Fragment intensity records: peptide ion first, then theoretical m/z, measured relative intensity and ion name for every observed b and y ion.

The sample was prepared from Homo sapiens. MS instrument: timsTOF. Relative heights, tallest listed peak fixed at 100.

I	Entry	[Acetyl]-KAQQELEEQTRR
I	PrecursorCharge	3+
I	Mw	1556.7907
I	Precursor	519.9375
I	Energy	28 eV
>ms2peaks
242.150; 31 [b(2)]
280.667; 31 [y(4)^2]
331.220; 26 [y(2)]
370.208; 19 [b(3)]
409.709; 42 [y(6)^2]
466.251; 8 [y(7)^2]
530.773; 38 [y(8)^2]
560.326; 8 [y(4)]
594.802; 100 [y(9)^2]
627.310; 25 [b(5)]
658.831; 40 [y(10)^2]
689.369; 18 [y(5)]
692.347; 22 [b(11)^2]
694.350; 78 [y(11)^2]
998.479; 22 [b(8)]
1316.655; 15 [y(10)]

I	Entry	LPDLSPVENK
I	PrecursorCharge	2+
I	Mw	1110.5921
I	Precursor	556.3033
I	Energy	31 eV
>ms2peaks
211.144; 29 [b(2)]
261.156; 30 [y(2)]
326.171; 43 [b(3)]
390.198; 28 [y(3)]
439.255; 43 [b(4)]
489.267; 14 [y(4)]
526.287; 30 [b(5)]
586.320; 61 [y(5)]
673.352; 56 [y(6)]
722.408; 12 [b(7)]
786.436; 100 [y(7)]
851.451; 14 [b(8)]
901.463; 38 [y(8)]
965.494; 21 [b(9)]
998.515; 14 [y(9)]

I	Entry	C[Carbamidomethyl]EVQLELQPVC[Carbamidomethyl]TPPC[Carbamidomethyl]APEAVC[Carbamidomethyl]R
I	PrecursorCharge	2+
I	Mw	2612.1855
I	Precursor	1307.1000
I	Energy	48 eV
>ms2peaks
517.208; 35 [b(4)]
731.350; 29 [y(6)]
759.334; 35 [b(6)]
802.388; 42 [y(7)]
872.418; 25 [b(7)]
962.418; 22 [y(8)]
1000.477; 100 [b(8)]
1097.530; 35 [b(9)]
1156.524; 36 [y(10)]
1196.598; 42 [b(10)]

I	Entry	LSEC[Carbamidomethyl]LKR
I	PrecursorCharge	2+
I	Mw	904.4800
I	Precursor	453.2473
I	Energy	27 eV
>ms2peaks
303.214; 49 [y(2)]
330.166; 26 [b(3)]
416.298; 39 [y(3)]
490.197; 9 [b(4)]
576.329; 35 [y(4)]
705.371; 65 [y(5)]
731.376; 15 [b(6)]
792.403; 100 [y(6)]

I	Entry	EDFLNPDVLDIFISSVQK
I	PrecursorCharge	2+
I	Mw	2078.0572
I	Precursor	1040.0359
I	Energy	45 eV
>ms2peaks
245.077; 100 [b(2)]
275.171; 39 [y(2)]
392.145; 21 [b(3)]
461.272; 67 [y(4)]
505.229; 40 [b(4)]
548.304; 25 [y(5)]
619.272; 63 [b(5)]
808.456; 42 [y(7)]
930.420; 28 [b(8)]
1036.567; 28 [y(9)]
1043.504; 28 [b(9)]
1149.651; 23 [y(10)]
1248.720; 24 [y(11)]
1271.615; 20 [b(11)]
1418.684; 40 [b(12)]
1460.800; 19 [y(13)]
1574.842; 16 [y(14)]

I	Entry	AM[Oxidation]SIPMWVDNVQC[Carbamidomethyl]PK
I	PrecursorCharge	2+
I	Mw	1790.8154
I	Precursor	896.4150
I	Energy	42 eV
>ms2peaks
219.080; 65 [b(2)]
244.166; 17 [y(2)]
306.112; 36 [b(3)]
404.196; 67 [y(3)]
419.196; 92 [b(4)]
516.249; 52 [b(5)]
532.255; 44 [y(4)]
631.323; 19 [y(5)]
647.289; 25 [b(6)]
745.366; 29 [y(6)]
833.368; 20 [b(7)]
860.393; 62 [y(7)]
932.437; 52 [b(8)]
959.461; 24 [y(8)]
1145.541; 51 [y(9)]
1276.581; 47 [y(10)]
1373.634; 100 [y(11)]
1486.718; 22 [y(12)]
1573.750; 33 [y(13)]

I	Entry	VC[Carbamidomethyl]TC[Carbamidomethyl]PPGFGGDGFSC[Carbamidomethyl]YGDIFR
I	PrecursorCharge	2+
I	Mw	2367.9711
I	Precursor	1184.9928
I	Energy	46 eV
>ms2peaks
435.271; 45 [y(3)]
521.185; 56 [b(4)]
550.298; 39 [y(4)]
607.320; 54 [y(5)]
618.237; 86 [b(5)]
715.290; 100 [b(6)]
770.383; 44 [y(6)]
772.312; 30 [b(7)]
919.380; 66 [b(8)]
930.414; 97 [y(7)]
1017.446; 39 [y(8)]
1148.450; 55 [b(11)]
1164.514; 98 [y(9)]
1393.584; 65 [y(12)]
1450.606; 26 [y(13)]
1597.674; 41 [y(14)]

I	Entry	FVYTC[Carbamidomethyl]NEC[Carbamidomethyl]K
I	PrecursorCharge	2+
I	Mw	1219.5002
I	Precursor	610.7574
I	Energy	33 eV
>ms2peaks
247.144; 25 [b(2)]
307.143; 26 [y(2)]
410.207; 17 [b(3)]
436.186; 13 [y(3)]
550.229; 22 [y(4)]
710.260; 79 [y(5)]
811.307; 28 [y(6)]
914.371; 16 [b(7)]
974.371; 100 [y(7)]
1073.439; 35 [y(8)]

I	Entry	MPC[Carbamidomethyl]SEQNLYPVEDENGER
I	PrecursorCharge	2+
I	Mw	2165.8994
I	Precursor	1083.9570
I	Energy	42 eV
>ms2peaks
604.269; 100 [y(5)]
719.295; 55 [y(6)]
1044.459; 39 [y(9)]
1123.455; 97 [b(9)]
1207.523; 99 [y(10)]